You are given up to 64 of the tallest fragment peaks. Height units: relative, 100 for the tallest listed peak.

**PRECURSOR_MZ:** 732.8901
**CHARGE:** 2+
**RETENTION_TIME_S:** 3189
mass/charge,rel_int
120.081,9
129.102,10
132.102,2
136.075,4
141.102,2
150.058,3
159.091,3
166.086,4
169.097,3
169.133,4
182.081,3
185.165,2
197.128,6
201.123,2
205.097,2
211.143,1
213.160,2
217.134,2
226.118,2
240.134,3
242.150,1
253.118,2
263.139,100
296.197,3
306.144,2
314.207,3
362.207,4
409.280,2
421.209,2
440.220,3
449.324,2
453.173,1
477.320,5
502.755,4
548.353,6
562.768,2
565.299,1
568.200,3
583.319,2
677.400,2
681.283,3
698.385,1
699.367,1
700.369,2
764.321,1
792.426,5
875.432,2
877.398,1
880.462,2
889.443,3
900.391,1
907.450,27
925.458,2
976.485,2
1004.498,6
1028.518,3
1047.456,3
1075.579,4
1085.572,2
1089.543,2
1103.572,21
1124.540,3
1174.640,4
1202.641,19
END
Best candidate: LILHAEDDPVVPF, probability 0.99
Mods: none
Formula: C69H105N15O20
Precursor mass error: -0.3 ppm
Intensity explained: 71%
From protein: Lysophosphatidylserine lipase ABHD12 (ABHD12, Q8N2K0)
Protein's organism: Homo sapiens
Neutral mass: 1463.766 Da
Ion assignments:
166.086,y1
263.139,y2
362.207,y3
477.320,b4
548.353,b5
677.400,b6
792.426,b7
907.450,b8
1004.498,b9
502.755,b9²⁺
1103.572,b10
1202.641,b11
889.443,b8-H2O
449.324,a4
1075.579,a10
1174.640,a11
169.133,int(PV-CO)
197.128,int(PV)
296.197,int(PVV)
453.173,int(HAED)
120.081,Imm-F

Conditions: The analysed material came from Homo sapiens. Recorded for this sample: strain: HEK 293T; extract: chymotrypsin digest. Protease for the digest: chymotrypsin. Recorded with HCD fragmentation (instrument: Q Exactive).